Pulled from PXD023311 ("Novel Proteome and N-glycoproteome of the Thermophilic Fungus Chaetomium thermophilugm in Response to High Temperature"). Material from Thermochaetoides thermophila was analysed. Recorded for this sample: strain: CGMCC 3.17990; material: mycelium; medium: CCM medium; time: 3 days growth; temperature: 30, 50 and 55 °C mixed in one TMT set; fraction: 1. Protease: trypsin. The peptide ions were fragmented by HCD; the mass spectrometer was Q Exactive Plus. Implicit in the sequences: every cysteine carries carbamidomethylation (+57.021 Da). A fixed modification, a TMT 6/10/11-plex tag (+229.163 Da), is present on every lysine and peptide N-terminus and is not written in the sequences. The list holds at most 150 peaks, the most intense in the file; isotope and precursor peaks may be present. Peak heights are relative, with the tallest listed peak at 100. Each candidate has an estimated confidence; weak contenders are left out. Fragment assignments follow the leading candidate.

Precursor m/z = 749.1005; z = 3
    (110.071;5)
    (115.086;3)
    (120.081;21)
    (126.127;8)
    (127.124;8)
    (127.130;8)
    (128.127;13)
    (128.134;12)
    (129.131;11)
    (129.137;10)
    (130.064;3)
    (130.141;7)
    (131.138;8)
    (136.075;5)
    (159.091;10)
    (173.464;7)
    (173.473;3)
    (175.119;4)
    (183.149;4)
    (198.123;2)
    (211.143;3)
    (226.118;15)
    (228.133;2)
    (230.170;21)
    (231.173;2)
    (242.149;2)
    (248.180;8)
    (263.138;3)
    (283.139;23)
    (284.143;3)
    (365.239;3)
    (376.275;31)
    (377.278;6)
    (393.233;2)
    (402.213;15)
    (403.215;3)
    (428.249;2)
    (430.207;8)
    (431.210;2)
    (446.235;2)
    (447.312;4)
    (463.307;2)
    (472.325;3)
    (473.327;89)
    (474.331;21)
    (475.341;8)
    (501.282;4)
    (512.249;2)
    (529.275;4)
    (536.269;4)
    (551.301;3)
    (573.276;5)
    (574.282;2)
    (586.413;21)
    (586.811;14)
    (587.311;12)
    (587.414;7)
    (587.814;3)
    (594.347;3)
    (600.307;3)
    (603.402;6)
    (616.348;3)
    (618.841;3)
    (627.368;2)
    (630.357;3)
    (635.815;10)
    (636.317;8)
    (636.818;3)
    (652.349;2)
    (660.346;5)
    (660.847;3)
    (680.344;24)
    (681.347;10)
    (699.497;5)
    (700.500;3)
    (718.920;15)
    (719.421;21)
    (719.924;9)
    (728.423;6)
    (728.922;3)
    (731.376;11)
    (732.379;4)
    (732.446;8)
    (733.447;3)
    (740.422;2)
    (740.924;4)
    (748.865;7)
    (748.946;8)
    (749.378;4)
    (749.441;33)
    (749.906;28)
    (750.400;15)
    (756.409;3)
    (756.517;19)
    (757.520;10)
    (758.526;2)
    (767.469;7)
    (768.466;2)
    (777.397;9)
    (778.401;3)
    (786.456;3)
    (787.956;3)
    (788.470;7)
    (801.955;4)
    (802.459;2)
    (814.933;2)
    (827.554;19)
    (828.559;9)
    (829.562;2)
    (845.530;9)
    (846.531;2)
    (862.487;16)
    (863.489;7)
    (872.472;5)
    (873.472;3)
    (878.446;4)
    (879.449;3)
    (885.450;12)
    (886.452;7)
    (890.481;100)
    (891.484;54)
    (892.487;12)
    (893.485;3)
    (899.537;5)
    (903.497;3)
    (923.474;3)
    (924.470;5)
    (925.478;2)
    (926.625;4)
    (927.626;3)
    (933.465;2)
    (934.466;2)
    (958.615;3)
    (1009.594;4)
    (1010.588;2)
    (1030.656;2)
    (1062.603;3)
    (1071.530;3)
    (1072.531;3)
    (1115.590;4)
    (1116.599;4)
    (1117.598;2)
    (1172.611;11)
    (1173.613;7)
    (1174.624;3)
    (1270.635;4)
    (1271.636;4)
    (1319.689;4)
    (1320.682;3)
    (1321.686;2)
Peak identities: 120.081 imm F, 126.127 reporter ion, 127.124 reporter ion, 127.130 reporter ion, 128.127 reporter ion, 128.134 reporter ion, 129.131 reporter ion, 129.137 reporter ion, 130.141 reporter ion, 131.138 reporter ion, 136.075 imm Y, 183.149 int(PL-CO), 198.123 int(PQ-CO), 211.143 int(PL), 226.118 int(PQ), 228.133 int(VAG), 230.170 intact tag, 231.173 intact tag 13C, 242.149 int(AGI), 283.139 int(PQG), 284.143 int(PQG) 13C, 365.239 a1, 376.275 y1, 377.278 y1 13C, 393.233 b1, 430.207 int(PQGF), 431.210 int(PQGF) 13C, 473.327 y2, 474.331 y2 13C, 529.275 int(PQGFV), 551.301 b3, 586.413 y3, 587.414 y3 13C, 652.349 a4, 680.344 b4, 681.347 b4 13C, 699.497 y4, 700.500 y4 13C, 756.517 y5, 757.520 y5 13C, 758.526 y5 13C2, 777.397 b5, 778.401 b5 13C, 827.554 y6, 828.559 y6 13C, 829.562 y6 13C2, 862.487 a6, 863.489 a6 13C, 872.472 b6-H2O, 873.472 b6-H2O 13C, 890.481 b6, 891.484 b6 13C, 892.487 b6 13C2, 893.485 b6 13C3, 926.625 y7, 927.626 y7 13C, 1115.590 b8, 1116.599 b8 13C, 1117.598 b8 13C2, 1172.611 b9, 1173.613 b9 13C, 1174.624 b9 13C2, 1319.689 b10, 1320.682 b10 13C, 1321.686 b10 13C2
Best match: YGTEPLPQGFVAGILPK (confident, 99%)
PTMs: only the fixed ones; Chemical formula: C101[13C]8H171N21[15N]2O27; Calculated monoisotopic mass: 2244.2924 Da; Backbone bonds with an ion: 14 of 16; Protein: Importin N-terminal domain-containing protein (CTHT_0036850, G0S7M4); Taxon: Chaetomium thermophilum; Neutral mass: 2244.280 Da; Order not shown by the fragments: G2-T3, P7-Q8